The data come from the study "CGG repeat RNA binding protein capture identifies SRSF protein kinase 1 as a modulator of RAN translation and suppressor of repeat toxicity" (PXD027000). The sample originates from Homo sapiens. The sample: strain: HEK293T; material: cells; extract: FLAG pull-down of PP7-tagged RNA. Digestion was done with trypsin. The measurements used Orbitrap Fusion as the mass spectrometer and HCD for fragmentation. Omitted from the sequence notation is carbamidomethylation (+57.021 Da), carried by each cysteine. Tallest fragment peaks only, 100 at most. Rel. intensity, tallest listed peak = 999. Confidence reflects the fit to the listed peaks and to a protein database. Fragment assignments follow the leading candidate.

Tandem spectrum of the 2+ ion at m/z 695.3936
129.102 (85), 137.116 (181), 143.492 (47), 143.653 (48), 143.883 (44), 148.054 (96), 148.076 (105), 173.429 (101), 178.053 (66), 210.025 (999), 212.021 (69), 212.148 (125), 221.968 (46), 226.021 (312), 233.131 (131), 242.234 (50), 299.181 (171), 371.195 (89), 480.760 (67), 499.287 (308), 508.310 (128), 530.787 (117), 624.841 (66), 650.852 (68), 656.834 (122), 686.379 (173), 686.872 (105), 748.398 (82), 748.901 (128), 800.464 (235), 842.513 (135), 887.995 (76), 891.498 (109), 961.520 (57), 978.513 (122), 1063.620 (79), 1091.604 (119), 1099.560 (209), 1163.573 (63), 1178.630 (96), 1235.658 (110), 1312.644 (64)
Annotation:
* 499.287 = y5
* 137.116 = y1-H2O
* 686.379 = parent-H2O++
* 299.181 = y3
* 508.310 = b4
* 212.148 = y2
* 978.513 = b9
* 1091.604 = b10
* 1235.658 = b12
* 891.498 = b8
* 686.872 = parent-NH3++
* 1178.630 = b11
* 480.760 = b9-H2O++
Top candidate: LR(+10)LDTGPQSLSGK(+8) 99%
Molecular formula: C46[13C]12H102N12[15N]6O20
Cleavages seen: 6 of 12
Organism: Homo sapiens
Order not shown by the fragments: L1-D4, T5-Q8